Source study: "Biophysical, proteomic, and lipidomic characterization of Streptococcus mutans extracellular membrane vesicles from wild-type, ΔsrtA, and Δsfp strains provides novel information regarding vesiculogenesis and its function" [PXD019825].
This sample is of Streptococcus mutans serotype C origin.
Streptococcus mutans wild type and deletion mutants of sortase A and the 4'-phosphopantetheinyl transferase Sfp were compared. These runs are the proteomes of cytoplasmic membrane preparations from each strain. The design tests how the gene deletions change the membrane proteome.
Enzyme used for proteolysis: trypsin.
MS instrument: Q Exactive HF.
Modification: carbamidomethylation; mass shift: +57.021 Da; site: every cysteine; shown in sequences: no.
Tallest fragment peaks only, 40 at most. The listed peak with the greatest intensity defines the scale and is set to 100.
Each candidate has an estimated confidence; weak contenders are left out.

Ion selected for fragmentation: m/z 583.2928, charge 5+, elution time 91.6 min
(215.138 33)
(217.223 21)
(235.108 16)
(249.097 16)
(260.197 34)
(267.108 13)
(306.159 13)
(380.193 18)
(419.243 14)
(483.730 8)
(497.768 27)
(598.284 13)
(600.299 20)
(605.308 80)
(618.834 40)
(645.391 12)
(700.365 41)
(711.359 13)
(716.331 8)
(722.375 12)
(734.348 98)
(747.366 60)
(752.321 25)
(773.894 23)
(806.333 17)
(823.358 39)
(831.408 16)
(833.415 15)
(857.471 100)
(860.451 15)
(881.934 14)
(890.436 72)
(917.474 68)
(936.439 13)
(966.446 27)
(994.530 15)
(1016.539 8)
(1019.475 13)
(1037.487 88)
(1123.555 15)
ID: TIQEHIEDAITDFYLEHPDQKELK [99%]
Mods: none
Chemical formula: C130H198N32O44
Bond coverage: 14 of 23
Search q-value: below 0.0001
From protein: ATP-dependent Clp protease ATP-binding subunit (IGS65_005135, A0AAX1JZI0)
Position in protein: 704-727
Matched peaks:
(215.138 33) <b2>
(217.223 21) <?>
(235.108 16) <?>
(249.097 16) <EH-H2O internal>
(260.197 34) <y2>
(267.108 13) <EH internal>
(306.159 13) <?>
(380.193 18) <EHI internal>
(419.243 14) <?>
(483.730 8) <b8²⁺>
(497.768 27) <y8²⁺>
(598.284 13) <PDQKE internal>
(600.299 20) <?>
(605.308 80) <?>
(618.834 40) <y10²⁺>
(645.391 12) <y5>
(700.365 41) <y11²⁺>
(711.359 13) <?>
(716.331 8) <?>
(722.375 12) <b6>
(734.348 98) <?>
(747.366 60) <?>
(752.321 25) <?>
(773.894 23) <y12²⁺>
(806.333 17) <?>
(823.358 39) <?>
(831.408 16) <y13²⁺>
(833.415 15) <b7-H2O>
(857.471 100) <y7>
(860.451 15) <?>
(881.934 14) <y14²⁺>
(890.436 72) <?>
(917.474 68) <?>
(936.439 13) <?>
(966.446 27) <b8>
(994.530 15) <y8>
(1016.539 8) <?>
(1019.475 13) <b9-H2O>
(1037.487 88) <b9>
(1123.555 15) <y9>